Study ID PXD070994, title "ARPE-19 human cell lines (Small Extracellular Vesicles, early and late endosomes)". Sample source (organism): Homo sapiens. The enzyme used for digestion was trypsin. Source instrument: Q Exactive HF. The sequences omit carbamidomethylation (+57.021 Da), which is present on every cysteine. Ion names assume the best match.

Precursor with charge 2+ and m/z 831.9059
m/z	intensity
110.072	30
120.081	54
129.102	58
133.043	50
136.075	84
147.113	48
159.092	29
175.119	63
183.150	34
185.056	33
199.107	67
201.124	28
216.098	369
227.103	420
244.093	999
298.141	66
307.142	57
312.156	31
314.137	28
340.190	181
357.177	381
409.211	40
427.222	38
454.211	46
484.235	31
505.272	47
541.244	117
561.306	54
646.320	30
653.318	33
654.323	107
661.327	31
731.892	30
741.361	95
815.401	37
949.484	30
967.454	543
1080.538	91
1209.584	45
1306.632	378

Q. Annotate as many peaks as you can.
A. 147.113 = y1 | 307.142 = y2 | 454.211 = y3 | 541.244 = y4 | 654.323 = y5 | 741.361 = y6 | 967.454 = y8 | 484.235 = y8++ | 1080.538 = y9 | 1306.632 = y11 | 244.093 = b2 | 357.177 = b3 | 129.102 = y1-H2O | 216.098 = a2 | 199.107 = int. PE-CO | 201.124 = int. SI | 227.103 = int. PE | 314.137 = int. PES | 653.318 = int. PEIPES | 120.081 = imm(F) | 133.043 = imm(C(cam))

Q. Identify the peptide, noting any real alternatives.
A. NEIPEIPESISFCK
ID confidence: 99%

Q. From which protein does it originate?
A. Leucine-rich repeat-containing protein 1 (LRRC1, Q9BTT6), residues 92 to 105.

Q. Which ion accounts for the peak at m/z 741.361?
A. The peak at m/z 741.361 is the ion y6, which here means the last 6 residues (SISFCK), charge 1+.

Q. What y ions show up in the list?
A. y1, y2, y3, y4, y5, y6, y8, y9 and y11.

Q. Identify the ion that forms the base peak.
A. m/z 244.093, ion b2, the first 2 residues (NE), charge 1+.